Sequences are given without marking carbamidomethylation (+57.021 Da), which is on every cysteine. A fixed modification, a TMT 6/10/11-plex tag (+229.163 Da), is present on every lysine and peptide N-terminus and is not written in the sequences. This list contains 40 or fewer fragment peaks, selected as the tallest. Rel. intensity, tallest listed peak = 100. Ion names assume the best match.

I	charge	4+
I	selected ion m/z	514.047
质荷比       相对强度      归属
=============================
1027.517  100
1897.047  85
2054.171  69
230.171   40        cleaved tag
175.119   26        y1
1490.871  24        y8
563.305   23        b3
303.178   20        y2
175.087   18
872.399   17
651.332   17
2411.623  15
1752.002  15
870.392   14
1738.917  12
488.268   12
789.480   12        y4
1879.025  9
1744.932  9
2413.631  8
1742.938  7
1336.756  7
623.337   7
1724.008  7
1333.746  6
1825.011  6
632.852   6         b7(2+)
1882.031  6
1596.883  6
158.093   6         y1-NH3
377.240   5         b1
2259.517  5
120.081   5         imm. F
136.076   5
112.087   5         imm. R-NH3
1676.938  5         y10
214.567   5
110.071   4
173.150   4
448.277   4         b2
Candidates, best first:
- FADTQKDKEQR, firm
Share of listed intensity explained: 27% | Cleavages seen: 6 of 10 | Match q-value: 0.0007 | Source protein: CUGBP Elav-like family member 2 (CELF2, O95319) | Organism: Homo sapiens

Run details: The sample originates from Homo sapiens. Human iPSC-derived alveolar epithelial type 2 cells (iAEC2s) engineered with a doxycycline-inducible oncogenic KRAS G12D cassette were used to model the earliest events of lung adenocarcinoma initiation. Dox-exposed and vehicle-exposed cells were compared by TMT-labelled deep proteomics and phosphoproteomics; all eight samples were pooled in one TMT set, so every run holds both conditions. Proteins were digested with trypsin. The peptides were measured on Q Exactive HF-X. These are deconvoluted peaks, so an ion of higher charge, the precursor included, can appear at its 1+ m/z.